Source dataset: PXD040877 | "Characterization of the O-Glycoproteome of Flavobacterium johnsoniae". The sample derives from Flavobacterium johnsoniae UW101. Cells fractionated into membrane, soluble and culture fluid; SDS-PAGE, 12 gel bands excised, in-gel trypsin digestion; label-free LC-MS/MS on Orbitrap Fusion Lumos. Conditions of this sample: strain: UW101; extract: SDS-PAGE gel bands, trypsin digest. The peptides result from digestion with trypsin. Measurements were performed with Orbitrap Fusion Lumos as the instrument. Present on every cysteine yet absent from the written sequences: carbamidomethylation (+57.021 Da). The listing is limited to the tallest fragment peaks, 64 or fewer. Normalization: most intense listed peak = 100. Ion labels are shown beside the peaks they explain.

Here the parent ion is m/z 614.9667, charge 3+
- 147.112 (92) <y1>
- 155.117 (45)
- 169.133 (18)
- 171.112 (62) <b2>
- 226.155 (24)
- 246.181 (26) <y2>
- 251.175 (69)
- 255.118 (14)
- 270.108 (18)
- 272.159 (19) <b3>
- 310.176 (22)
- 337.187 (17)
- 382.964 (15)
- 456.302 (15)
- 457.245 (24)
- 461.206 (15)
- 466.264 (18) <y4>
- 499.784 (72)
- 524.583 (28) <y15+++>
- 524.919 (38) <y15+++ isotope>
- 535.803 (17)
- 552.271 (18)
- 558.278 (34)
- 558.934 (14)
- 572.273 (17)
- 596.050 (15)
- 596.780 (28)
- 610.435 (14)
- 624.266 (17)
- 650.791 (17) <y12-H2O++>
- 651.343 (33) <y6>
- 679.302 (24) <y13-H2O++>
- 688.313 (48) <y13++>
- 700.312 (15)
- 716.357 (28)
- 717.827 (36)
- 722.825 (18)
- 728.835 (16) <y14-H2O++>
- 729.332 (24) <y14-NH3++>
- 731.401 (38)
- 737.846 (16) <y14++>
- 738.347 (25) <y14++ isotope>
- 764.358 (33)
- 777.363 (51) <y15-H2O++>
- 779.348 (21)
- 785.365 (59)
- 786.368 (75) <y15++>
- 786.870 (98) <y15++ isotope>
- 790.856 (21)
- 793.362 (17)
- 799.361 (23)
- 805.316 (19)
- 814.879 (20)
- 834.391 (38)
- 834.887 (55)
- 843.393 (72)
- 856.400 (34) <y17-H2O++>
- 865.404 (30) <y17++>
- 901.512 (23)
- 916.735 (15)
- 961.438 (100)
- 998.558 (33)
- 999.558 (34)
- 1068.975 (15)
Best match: IGTPVGSQTVVDANGYVK and a calcium ion in place of two protons (+37.947 Da), position not fixed by the fragments (confidence 90%)
Organism: Flavobacterium johnsoniae
Measured neutral mass: 1841.878 Da